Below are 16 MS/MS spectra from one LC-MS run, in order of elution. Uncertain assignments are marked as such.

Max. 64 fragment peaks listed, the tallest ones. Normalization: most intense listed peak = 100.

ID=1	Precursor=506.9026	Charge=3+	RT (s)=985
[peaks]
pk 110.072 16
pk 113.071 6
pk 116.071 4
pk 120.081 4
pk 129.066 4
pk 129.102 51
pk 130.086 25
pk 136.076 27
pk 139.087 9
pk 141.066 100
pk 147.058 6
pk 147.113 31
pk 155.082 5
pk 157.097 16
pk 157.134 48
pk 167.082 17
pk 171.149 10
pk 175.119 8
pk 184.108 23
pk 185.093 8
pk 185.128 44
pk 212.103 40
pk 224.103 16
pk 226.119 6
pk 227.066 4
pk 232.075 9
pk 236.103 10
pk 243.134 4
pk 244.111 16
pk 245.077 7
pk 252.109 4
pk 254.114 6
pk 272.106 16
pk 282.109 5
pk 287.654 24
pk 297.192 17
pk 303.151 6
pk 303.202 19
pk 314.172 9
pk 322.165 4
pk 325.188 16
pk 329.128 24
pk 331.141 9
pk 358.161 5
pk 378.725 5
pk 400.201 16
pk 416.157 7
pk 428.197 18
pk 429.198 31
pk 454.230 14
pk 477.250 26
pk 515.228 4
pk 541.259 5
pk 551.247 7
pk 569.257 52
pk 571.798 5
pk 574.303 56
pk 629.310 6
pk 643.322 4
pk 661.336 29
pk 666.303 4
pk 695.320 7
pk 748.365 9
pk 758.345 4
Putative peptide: EKTNEYADYAGEK via the M+1 peak
Conf.: very low
Other candidates: none in contention
Explained peaks: 147.11 is y1+, 129.10 is y1-H2O+, 130.09 is y1-NH3+, 136.08 is Y immonium

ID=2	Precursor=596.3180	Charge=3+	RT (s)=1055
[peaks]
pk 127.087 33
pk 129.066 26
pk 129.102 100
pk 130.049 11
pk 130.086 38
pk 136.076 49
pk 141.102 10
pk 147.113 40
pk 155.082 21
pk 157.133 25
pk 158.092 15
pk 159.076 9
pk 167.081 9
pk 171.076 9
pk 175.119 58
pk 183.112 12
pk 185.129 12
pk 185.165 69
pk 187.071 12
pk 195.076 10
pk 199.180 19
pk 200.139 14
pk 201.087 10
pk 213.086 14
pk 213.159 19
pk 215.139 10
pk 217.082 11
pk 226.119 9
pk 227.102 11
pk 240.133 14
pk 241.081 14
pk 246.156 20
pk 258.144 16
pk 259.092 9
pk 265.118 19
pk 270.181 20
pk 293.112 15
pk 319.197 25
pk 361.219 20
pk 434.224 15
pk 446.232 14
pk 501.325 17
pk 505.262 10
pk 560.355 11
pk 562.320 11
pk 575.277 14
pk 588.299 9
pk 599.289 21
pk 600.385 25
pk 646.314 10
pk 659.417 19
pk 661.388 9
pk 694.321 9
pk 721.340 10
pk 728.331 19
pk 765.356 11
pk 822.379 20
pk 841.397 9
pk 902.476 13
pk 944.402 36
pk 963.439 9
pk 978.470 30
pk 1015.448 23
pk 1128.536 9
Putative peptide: TQQGEERDAIIK(+57.02)VSR
Conf.: low
Other candidates: none in contention
Explained peaks: 175.12 is y1+, 361.22 is y3+, 659.42 is y5+, 944.40 is b8+, 1015.45 is b9+, 1128.54 is b10+, 158.09 is y1-NH3+, 213.09 is b2-NH3+

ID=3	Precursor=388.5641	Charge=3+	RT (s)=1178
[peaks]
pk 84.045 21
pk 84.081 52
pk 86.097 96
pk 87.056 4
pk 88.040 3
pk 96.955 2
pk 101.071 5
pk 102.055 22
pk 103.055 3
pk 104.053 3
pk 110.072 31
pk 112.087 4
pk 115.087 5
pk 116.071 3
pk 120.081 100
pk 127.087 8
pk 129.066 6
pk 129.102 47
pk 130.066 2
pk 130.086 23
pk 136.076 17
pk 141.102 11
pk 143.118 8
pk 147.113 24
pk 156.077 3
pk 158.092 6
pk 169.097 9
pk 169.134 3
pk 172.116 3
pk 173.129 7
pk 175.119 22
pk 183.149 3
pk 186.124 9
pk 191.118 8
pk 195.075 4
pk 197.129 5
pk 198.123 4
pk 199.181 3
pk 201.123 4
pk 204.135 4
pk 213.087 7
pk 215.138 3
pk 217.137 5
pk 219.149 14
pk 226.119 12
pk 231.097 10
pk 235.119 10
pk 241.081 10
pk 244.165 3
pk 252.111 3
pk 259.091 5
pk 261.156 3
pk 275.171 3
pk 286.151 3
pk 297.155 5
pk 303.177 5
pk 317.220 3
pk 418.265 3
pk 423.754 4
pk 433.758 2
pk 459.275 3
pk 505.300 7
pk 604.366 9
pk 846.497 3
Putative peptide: VFAGK(+57.02)VSTGLK
Conf.: medium
Other candidates: none in contention
Explained peaks: 147.11 is y1+, 317.22 is y3+, 418.27 is y4+, 505.30 is y5+, 604.37 is y6+, 846.50 is y8+, 423.75 is y8++, 459.28 is y9++, 129.10 is y1-H2O+, 130.09 is y1-NH3+, 201.12 is y4-NH3++, 219.15 is a2+, 101.07 is internal-AG-CO, 129.07 is internal-AG, 84.08 is K-NH3 immonium, 86.10 is L/I immonium, 120.08 is F immonium

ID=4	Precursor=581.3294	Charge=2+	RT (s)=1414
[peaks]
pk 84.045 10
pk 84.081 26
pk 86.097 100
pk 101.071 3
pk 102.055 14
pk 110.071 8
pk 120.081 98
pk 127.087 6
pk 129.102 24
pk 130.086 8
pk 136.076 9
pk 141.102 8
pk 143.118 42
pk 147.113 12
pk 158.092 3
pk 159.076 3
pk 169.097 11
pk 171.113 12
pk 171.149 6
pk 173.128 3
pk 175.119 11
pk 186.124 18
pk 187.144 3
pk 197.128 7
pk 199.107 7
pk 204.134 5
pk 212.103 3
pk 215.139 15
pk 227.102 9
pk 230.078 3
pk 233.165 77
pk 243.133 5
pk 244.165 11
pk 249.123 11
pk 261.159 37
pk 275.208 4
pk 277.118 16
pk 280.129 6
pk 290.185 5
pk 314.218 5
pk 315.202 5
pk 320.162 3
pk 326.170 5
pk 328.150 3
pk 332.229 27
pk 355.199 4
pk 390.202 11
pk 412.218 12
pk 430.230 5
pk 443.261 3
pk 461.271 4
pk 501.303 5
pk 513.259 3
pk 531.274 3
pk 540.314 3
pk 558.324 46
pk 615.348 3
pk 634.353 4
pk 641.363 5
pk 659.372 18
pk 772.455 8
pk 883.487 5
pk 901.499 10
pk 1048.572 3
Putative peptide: LFEITPEK(+57.02)K
Conf.: medium
Other candidates: none in contention
Explained peaks: 147.11 is y1+, 332.23 is y2+, 461.27 is y3+, 558.32 is y4+, 659.37 is y5+, 772.46 is y6+, 901.50 is y7+, 1048.57 is y8+, 261.16 is b2+, 390.20 is b3+, 129.10 is y1-H2O+, 130.09 is y1-NH3+, 314.22 is y2-H2O+, 315.20 is y2-NH3+, 443.26 is y3-H2O+, 540.31 is y4-H2O+, 641.36 is y5-H2O+, 883.49 is y7-H2O+, 233.17 is a2+, 171.11 is internal-TP-CO, 187.14 is internal-IT-CO, 197.13 is internal-IT-H2O, 199.11 is internal-TP, 215.14 is internal-IT, 227.10 is internal-PE, 243.13 is internal-EI, 249.12 is internal-FE-CO, 277.12 is internal-FE, 328.15 is internal-TPE, 412.22 is internal-PEK(+57.02), 84.05 is E-H2O immonium, 84.08 is K-NH3 immonium, 86.10 is L/I immonium, 102.06 is E immonium, 120.08 is F immonium

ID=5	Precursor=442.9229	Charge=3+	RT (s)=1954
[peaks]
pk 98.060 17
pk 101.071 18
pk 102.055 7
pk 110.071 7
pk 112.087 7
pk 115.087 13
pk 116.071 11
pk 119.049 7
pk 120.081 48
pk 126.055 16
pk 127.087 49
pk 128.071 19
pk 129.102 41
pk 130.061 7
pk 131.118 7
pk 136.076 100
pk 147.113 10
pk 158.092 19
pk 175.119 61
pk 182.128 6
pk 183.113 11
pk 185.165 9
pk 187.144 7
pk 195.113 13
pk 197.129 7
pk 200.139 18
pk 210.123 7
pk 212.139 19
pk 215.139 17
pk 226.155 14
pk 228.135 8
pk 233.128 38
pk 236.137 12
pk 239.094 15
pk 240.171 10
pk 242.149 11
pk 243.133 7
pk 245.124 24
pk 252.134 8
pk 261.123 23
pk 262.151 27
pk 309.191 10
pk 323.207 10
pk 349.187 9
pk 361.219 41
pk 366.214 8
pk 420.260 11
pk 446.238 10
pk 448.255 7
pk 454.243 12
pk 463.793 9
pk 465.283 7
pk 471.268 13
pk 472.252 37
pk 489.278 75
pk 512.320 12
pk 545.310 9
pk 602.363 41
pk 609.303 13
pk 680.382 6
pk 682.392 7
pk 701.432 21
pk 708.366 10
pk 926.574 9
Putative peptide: unknown

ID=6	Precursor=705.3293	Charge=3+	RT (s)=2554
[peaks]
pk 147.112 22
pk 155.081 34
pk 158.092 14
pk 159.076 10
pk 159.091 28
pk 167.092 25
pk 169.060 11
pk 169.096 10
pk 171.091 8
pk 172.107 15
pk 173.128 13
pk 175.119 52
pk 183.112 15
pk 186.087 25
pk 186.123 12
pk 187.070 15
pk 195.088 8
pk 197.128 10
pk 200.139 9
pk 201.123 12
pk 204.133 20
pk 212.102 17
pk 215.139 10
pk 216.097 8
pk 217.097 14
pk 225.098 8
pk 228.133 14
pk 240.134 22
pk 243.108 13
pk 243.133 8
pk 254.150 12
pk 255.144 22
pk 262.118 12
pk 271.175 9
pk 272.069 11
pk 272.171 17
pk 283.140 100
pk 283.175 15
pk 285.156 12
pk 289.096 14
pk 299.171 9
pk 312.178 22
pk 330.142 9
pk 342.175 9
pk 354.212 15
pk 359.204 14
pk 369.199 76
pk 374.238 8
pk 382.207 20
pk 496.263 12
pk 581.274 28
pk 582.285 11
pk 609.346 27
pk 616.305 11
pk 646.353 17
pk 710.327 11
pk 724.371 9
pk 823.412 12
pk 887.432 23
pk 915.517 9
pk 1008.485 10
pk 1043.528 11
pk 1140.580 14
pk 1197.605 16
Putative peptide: FNQC(+57.02)QLDSINALEPDH(+57.02)R
Conf.: very low
Other candidates: none in contention
Explained peaks: 175.12 is y1+, 369.20 is y2+, 581.27 is y4+, 710.33 is y5+, 823.41 is y6+, 1008.49 is y8+, 262.12 is b2+, 158.09 is y1-NH3+

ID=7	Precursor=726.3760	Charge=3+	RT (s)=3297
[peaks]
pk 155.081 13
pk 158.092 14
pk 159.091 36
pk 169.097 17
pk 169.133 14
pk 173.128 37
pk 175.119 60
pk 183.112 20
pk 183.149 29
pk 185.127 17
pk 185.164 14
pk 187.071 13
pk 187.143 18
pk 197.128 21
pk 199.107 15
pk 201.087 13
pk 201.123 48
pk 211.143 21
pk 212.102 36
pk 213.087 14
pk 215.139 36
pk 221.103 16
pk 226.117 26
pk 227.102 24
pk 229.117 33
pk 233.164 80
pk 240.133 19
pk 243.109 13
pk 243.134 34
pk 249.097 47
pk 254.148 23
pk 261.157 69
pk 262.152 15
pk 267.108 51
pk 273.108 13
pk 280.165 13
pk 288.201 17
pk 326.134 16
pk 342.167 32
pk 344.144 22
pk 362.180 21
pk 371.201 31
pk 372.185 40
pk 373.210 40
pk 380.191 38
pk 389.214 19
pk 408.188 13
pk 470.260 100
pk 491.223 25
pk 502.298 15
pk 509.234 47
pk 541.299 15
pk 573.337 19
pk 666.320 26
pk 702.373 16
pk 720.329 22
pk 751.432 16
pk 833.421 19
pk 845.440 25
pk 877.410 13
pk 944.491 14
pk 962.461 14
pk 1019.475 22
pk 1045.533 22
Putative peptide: EHLEPNLEGLTVE(+14.02)EAIQNK
Conf.: fairly high
Other candidates: EHLEPNLEGLTVEE(+14.02)AIQNK (very low)
Same sequence; the site is what is uncertain.
PTMs: methylation on E13
Chemical formula: C94H153N25O34
Calculated mass: 2176.1012 Da
Share of listed intensity explained: 36%
Stretches of unproven order: E1-H2, P5-N6, N18-K19
Explained peaks (best match): 261.16 is y2+, 389.21 is y3+, 502.30 is y4+, 573.34 is y5+, 702.37 is y6+, 845.44 is y7+, 944.49 is y8+, 1045.53 is y9+, 267.11 is b2+, 380.19 is b3+, 509.23 is b4+, 720.33 is b6+, 833.42 is b7+, 962.46 is b8+, 1019.48 is b9+, 371.20 is y3-H2O+, 372.19 is y3-NH3+, 249.10 is b2-H2O+, 362.18 is b3-H2O+, 491.22 is b4-H2O+, 326.13 is internal-E(+14.02)EA-H2O, 344.14 is internal-E(+14.02)EA

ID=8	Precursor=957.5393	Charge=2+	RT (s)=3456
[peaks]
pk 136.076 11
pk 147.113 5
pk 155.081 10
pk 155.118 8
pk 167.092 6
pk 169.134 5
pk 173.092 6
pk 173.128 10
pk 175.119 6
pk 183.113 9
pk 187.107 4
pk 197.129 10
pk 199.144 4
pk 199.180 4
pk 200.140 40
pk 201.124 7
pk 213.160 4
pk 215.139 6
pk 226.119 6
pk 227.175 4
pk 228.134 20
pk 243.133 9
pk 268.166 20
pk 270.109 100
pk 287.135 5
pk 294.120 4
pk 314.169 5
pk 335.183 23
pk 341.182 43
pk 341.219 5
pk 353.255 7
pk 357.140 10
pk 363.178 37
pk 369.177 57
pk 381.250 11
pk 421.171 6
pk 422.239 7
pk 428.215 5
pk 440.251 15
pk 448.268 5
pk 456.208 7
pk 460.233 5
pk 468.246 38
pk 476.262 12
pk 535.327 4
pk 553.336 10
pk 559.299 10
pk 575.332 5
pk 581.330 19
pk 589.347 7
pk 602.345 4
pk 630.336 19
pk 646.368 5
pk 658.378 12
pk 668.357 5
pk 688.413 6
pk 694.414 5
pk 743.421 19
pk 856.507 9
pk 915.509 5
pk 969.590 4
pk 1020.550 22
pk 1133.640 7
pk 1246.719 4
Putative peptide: LSPGDVVIIPAGHPVAITAS
Conf.: low
Other candidates: none in contention
Explained peaks: 658.38 is y7+, 1020.55 is y11+, 1133.64 is y12+, 1246.72 is y13+, 201.12 is b2+, 668.36 is b7+, 183.11 is b2-H2O+, 173.13 is a2+

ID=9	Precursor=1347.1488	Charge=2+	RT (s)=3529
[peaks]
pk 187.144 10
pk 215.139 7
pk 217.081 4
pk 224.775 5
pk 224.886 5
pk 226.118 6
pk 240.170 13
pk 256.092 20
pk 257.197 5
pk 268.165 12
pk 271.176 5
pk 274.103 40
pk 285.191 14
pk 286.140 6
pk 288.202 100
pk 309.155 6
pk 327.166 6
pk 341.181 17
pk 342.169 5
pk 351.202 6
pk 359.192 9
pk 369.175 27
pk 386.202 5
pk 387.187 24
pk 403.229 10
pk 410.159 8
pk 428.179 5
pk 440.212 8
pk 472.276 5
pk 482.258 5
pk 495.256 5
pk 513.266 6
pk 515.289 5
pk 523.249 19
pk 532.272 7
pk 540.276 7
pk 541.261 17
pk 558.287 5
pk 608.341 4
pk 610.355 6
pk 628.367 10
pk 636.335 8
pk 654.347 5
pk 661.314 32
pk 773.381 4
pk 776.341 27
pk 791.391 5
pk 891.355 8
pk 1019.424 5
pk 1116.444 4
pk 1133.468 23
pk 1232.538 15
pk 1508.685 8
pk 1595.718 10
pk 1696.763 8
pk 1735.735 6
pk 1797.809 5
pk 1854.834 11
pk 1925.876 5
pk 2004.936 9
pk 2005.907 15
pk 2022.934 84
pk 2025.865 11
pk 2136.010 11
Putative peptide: no peptide assigned

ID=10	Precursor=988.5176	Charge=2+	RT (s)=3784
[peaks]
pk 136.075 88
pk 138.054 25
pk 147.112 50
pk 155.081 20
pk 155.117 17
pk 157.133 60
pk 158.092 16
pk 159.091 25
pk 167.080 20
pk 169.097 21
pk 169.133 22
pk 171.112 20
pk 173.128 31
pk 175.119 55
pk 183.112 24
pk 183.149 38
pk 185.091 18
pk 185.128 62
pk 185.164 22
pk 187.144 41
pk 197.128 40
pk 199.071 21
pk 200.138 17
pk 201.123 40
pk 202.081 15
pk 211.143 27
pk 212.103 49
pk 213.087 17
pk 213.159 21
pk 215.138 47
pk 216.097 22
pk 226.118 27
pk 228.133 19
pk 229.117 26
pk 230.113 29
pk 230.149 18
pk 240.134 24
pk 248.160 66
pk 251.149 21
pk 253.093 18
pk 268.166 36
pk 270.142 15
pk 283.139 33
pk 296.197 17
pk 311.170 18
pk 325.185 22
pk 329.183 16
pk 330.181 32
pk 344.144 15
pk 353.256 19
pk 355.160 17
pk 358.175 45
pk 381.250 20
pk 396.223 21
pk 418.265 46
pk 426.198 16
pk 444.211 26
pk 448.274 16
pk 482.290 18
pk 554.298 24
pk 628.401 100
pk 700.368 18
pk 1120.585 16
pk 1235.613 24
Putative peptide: ALAGTVDIDFDTEPIGITK
Conf.: fairly high
Other candidates: none in contention
PTMs: none
Chemical formula: C88H142N20O31
Calculated mass: 1975.0150 Da
Share of listed intensity explained: 34%
Stretches of unproven order: A1-L2, A3-I8, F10-E13, P14-I15, G16-I17
Explained peaks: 147.11 is y1+, 248.16 is y2+, 418.27 is y4+, 628.40 is y6+, 1120.59 is y10+, 1235.61 is y11+, 185.13 is b2+, 230.15 is y2-H2O+, 396.22 is b5-H2O+, 157.13 is a2+, 212.10 is internal-AGT-H2O, 230.11 is internal-AGT, 268.17 is internal-PIG, 329.18 is internal-AGTV, 344.14 is internal-DID, 381.25 is internal-PIGI

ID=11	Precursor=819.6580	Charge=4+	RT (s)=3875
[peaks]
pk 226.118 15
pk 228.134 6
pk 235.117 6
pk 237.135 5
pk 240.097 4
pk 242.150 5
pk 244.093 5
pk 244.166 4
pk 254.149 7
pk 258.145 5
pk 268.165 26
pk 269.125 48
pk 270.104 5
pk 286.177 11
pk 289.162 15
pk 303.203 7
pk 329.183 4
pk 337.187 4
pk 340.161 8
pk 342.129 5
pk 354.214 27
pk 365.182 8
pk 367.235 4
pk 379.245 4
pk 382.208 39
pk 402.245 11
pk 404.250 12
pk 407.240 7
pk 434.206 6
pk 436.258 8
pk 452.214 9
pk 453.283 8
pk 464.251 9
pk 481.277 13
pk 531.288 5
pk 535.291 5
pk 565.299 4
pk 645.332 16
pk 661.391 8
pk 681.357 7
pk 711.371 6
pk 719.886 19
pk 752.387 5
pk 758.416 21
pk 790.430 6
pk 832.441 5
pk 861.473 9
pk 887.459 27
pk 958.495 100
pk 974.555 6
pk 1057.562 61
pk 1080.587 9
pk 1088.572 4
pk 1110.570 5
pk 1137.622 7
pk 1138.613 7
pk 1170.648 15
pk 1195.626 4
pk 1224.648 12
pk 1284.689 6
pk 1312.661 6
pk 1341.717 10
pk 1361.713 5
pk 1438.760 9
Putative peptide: ASLGLVHPSQANELYDSMHSYLAESGITGVK via the M+1 peak
Conf.: fairly high
Other candidates: none in contention
PTMs: none
Chemical formula: C143H224N38O48S
Calculated mass: 3273.5976 Da
Share of listed intensity explained: 14%
Stretches of unproven order: A1-G4, L5-A11, N12-M18, S25-I27, G29-K31
Explained peaks: 303.20 is y3+, 404.25 is y4+, 661.39 is y7+, 790.43 is y8+, 861.47 is y9+, 974.56 is y10+, 1137.62 is y11+, 1224.65 is y12+, 1361.71 is y13+, 681.36 is y13++, 329.18 is b4+, 531.29 is b11++, 286.18 is y3-NH3+, 254.15 is b3-H2O+, 244.17 is a3+

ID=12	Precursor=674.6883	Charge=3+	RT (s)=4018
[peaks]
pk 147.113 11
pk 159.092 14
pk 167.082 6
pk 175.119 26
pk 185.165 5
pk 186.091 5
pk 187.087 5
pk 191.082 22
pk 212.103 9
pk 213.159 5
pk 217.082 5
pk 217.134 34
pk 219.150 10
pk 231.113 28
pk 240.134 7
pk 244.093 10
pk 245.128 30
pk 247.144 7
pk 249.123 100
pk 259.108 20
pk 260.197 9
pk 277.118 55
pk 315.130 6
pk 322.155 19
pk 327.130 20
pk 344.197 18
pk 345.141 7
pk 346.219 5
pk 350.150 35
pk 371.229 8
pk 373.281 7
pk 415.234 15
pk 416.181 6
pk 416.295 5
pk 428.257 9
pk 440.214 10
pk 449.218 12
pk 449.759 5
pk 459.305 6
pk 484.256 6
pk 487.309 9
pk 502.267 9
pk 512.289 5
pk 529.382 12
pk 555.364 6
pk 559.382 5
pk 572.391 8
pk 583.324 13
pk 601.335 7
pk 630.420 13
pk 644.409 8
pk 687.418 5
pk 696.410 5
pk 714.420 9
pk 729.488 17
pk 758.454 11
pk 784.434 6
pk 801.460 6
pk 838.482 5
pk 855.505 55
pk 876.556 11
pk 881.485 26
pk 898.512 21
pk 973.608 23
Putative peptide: YWVFTDQALPNDLIK(+43.01)R
Conf.: fairly high
Other candidates: none in contention
PTMs: carbamylation on K15
Chemical formula: C94H140N24O26
Calculated mass: 2021.0371 Da
Share of listed intensity explained: 27%
Stretches of unproven order: Y1-W2, F4-L9
Explained peaks: 175.12 is y1+, 346.22 is y2+, 459.31 is y3+, 572.39 is y4+, 687.42 is y5+, 801.46 is y6+, 898.51 is y7+, 449.76 is y7++, 350.15 is b2+, 449.22 is b3+, 555.36 is y4-NH3+, 784.43 is y6-NH3+, 881.49 is y7-NH3+, 322.16 is a2+, 315.13 is internal-DQA, 327.13 is internal-PND, 345.14 is internal-TDQ, 416.18 is internal-TDQA, 440.21 is internal-LPND, 159.09 is W immonium

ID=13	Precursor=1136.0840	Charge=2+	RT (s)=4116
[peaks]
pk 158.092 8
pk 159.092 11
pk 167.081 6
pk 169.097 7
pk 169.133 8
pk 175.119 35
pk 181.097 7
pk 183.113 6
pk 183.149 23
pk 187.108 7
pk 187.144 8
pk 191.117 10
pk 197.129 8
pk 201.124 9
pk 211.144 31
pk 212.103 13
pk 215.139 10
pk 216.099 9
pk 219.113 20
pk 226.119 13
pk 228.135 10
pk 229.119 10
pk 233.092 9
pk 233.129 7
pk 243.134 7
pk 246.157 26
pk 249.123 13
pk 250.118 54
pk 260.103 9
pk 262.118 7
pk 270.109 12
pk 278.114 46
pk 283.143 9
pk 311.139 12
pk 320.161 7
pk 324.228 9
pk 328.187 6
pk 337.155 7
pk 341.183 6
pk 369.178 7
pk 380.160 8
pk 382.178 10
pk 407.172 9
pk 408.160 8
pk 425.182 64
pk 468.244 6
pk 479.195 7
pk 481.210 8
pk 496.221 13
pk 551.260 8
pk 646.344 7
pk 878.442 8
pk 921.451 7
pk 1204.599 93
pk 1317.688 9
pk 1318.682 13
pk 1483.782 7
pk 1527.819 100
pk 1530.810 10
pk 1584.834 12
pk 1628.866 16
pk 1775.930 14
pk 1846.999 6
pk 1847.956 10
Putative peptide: NYFAFTPLLPSVTC(+71.04)GTIEAR
Conf.: low
Other candidates: none in contention
Explained peaks: 175.12 is y1+, 246.16 is y2+, 646.34 is y6+, 921.45 is y8+, 1204.60 is y11+, 1317.69 is y12+, 1527.82 is y14+, 1628.87 is y15+, 1775.93 is y16+, 278.11 is b2+, 425.18 is b3+, 496.22 is b4+, 158.09 is y1-NH3+, 260.10 is b2-H2O+, 407.17 is b3-H2O+, 408.16 is b3-NH3+, 479.20 is b4-NH3+, 250.12 is a2+, 169.10 is internal-SV-H2O, 183.11 is internal-VT-H2O, 183.15 is internal-PL-CO, 187.11 is internal-SV, 187.14 is internal-TI-CO, 191.12 is internal-FA-CO, 197.13 is internal-TI-H2O, 201.12 is internal-VT, 211.14 is internal-PL, 215.14 is internal-TI, 219.11 is internal-FA, 243.13 is internal-IE, 249.12 is internal-FT, 283.14 is internal-YF-CO, 311.14 is internal-YF, 320.16 is internal-AFT, 324.23 is internal-PLL, 382.18 is internal-YFA, 1318.68 is y12+ iso1

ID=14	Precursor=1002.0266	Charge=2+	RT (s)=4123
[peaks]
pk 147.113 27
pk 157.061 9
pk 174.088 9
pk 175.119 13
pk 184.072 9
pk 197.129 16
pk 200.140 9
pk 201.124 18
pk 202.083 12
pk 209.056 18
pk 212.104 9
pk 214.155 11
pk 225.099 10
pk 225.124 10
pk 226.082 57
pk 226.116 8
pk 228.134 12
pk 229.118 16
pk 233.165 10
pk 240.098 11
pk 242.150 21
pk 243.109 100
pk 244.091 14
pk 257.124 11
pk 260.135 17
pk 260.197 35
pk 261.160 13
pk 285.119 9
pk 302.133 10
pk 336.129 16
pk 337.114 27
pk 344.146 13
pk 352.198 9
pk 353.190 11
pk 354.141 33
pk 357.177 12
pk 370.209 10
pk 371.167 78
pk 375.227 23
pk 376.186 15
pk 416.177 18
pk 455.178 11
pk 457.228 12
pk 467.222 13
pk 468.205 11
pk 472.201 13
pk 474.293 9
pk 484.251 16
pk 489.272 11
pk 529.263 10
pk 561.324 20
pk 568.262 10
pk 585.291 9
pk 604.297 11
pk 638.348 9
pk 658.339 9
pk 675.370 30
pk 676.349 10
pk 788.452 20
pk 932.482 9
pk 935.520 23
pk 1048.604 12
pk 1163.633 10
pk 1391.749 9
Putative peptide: unknown

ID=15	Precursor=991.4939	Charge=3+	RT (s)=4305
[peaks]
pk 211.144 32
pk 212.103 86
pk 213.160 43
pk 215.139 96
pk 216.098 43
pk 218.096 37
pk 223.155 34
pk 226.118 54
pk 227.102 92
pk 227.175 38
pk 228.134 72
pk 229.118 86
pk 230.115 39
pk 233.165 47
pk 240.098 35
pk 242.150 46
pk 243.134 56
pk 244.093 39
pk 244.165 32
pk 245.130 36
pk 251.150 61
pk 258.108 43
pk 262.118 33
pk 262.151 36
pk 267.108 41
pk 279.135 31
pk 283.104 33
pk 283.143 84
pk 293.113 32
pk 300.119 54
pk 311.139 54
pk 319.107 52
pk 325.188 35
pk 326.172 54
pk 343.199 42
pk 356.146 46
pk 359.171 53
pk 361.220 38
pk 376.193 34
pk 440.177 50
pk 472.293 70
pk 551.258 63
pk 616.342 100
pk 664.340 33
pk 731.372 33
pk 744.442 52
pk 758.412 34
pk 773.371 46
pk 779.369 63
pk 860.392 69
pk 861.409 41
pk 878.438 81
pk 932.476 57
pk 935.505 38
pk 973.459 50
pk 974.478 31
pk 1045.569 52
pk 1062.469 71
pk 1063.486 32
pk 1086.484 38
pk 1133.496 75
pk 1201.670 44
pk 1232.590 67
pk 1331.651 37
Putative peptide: C(+57.02)SALQWNPEVITQLVVASDEDGSPSLR via the M+1 peak
Conf.: fairly high
Other candidates: none in contention
PTMs: carbamidomethylation on C1
Chemical formula: C127H203N35O45S
Calculated mass: 2970.4393 Da
Share of listed intensity explained: 19%
Stretches of unproven order: C1-A3, L4-E9, V10-L14, S18-E20, G22-S23, P24-R27
Explained peaks: 472.29 is y4+, 616.34 is y6+, 731.37 is y7+, 1062.47 is y10+, 1133.50 is y11+, 1232.59 is y12+, 1331.65 is y13+, 319.11 is b3+, 1086.48 is b9+, 228.13 is y4-NH3++

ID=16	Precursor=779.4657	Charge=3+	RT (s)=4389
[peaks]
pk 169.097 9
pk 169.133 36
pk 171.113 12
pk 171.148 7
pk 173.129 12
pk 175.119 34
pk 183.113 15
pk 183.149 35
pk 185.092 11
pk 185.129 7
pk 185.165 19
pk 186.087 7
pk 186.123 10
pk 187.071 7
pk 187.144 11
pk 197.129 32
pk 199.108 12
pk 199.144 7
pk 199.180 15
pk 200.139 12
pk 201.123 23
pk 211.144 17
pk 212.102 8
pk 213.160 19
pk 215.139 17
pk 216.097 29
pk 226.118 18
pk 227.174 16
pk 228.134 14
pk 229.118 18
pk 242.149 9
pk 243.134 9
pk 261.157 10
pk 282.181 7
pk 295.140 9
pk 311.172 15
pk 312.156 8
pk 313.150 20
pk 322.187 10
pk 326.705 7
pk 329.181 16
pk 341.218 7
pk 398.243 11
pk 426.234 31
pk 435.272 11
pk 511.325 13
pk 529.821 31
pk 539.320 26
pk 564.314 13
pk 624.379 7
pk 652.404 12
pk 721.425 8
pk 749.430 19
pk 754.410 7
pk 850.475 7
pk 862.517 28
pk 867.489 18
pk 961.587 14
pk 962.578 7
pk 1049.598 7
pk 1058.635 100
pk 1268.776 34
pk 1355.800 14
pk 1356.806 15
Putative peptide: LPTDIISKISPLPVLK(+57.02)EIFR
Conf.: low
Other candidates: none in contention
Explained peaks: 175.12 is y1+, 322.19 is y2+, 435.27 is y3+, 564.31 is y4+, 749.43 is y5+, 862.52 is y6+, 961.59 is y7+, 1058.64 is y8+, 529.82 is y8++, 1268.78 is y10+, 1355.80 is y11+, 211.14 is b2+, 183.15 is a2+, 1356.81 is y11+ iso1

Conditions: The sample was digested using trypsin. Dissociation method: HCD.